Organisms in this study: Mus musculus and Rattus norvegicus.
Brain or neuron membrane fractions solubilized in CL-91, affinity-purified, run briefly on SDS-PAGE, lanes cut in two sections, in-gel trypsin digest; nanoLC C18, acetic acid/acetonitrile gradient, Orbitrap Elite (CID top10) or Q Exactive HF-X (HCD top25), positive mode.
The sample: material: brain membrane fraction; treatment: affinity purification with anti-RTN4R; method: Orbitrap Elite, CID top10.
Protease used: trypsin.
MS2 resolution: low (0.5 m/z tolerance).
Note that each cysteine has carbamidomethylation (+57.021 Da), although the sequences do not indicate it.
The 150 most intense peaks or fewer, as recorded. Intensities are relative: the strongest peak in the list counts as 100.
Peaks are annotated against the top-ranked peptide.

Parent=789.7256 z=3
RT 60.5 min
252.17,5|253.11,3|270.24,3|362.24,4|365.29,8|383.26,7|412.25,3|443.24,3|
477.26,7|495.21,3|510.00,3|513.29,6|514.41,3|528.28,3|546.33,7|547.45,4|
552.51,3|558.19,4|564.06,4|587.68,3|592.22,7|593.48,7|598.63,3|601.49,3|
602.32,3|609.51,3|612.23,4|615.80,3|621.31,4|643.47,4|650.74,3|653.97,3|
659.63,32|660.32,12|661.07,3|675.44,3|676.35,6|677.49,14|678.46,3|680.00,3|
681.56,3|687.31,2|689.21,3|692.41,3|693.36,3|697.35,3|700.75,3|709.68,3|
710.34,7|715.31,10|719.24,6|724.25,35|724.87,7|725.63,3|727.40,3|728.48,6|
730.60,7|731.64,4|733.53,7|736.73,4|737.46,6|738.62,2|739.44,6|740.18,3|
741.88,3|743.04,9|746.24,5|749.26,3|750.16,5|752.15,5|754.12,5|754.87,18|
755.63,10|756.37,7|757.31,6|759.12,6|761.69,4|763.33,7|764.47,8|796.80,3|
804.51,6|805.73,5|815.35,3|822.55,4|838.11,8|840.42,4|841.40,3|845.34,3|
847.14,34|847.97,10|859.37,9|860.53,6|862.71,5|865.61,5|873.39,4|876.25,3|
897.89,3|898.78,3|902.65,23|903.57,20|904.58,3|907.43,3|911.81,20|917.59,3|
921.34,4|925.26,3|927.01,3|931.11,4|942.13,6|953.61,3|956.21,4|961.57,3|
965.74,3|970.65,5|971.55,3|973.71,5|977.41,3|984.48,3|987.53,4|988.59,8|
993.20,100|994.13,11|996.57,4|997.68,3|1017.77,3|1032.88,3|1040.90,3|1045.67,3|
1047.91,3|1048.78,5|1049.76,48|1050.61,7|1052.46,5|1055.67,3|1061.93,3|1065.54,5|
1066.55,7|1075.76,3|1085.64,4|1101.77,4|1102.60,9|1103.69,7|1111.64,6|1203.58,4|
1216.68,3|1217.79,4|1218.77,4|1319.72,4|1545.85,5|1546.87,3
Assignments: 993.20: y(16)++; 1049.76: y(17)++; 847.14: y(14)++; 902.65: y(15)-H2O++ or b(7)-NH3; 911.81: y(15)++; 754.87: b(12)++; 660.32: y(11)++; 743.04: y(18)+++; 859.37: y(7); 988.59: y(8); 764.47: y(13)-H2O++; 838.11: y(14)-H2O++; 365.29: b(3)-H2O; 730.60: y(6); 383.26: b(3); 546.33: b(4); 860.53: y(7) 13C; 1545.85: y(13); 822.55: b(6); 1319.72: y(11); 731.64: y(6) 13C; 601.49: y(5); 675.44: b(5); 1546.87: y(13) 13C; 270.24: b(2)
Best hit: (+27.99)-IKIYEFPETDDEEENKLVK, likely / IK(+27.99)IYEFPETDDEEENKLVK, unlikely
Measured neutral mass: 2366.155 Da